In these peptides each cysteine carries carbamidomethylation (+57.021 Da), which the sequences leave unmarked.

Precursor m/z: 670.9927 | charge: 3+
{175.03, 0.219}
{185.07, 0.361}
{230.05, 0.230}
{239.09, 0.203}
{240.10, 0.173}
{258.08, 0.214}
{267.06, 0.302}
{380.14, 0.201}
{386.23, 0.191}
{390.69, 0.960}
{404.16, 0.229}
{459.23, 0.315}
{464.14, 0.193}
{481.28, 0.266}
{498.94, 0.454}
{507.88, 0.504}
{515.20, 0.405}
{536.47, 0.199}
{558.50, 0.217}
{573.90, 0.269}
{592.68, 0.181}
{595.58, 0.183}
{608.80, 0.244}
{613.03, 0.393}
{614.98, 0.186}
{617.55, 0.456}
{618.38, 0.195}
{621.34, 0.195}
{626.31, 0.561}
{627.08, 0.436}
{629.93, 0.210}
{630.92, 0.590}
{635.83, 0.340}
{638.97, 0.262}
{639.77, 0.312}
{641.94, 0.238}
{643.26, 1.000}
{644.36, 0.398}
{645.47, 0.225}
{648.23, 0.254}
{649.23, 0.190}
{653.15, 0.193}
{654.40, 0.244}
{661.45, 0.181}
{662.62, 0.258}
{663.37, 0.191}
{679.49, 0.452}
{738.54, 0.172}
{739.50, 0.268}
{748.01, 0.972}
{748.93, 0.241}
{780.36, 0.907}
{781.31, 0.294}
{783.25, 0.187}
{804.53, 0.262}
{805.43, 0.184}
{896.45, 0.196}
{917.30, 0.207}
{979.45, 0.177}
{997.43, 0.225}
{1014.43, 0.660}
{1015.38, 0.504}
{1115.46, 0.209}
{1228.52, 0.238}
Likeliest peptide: SSTQLHELTPHHQSGGER(+10.01)
Confidence: 0.99
Calculated mass: 2009.9543 Da
Precursor mass error: +1.0 ppm
Share of listed intensity explained: 54%
Cleavages seen: 12 of 17
Source protein: Structural maintenance of chromosomes protein 5 (SMC5, Q8IY18)
Protein positions: 979-996
Marked peaks:
| m/z | ion |
|---|---|
| 185.07 | y1 +R(+10.01) |
| 515.20 | y5 |
| 643.26 | y6 +Q |
| 780.36 | y7 +H |
| 390.69 | y7++ |
| 917.30 | y8 +H |
| 459.23 | y8++ |
| 1014.43 | y9 +P |
| 507.88 | y9++ |
| 1115.46 | y10 +T |
| 558.50 | y10++ |
| 1228.52 | y11 +L |
| 614.98 | y11++ |
| 679.49 | y12++ +E |
| 748.01 | y13++ +H |
| 804.53 | y14++ +L |
| 613.03 | y16+++ +TQ |
| 175.03 | b2 +SS |
| 404.16 | b4 +TQ |
| 654.40 | b6 +LH |
| 783.25 | b7 +E |
| 896.45 | b8 +L |
| 997.43 | b9 +T |
| 979.45 | b9-H2O |
| 258.08 | b3-H2O or y5++ |
| 644.36 | y6 13C |
| 781.31 | y7 13C |
| 1015.38 | y9 13C |

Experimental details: Sampled organism(s): Homo sapiens. Recorded on Orbitrap Fusion. Low-resolution MS/MS; allow 0.5 m/z on fragment masses.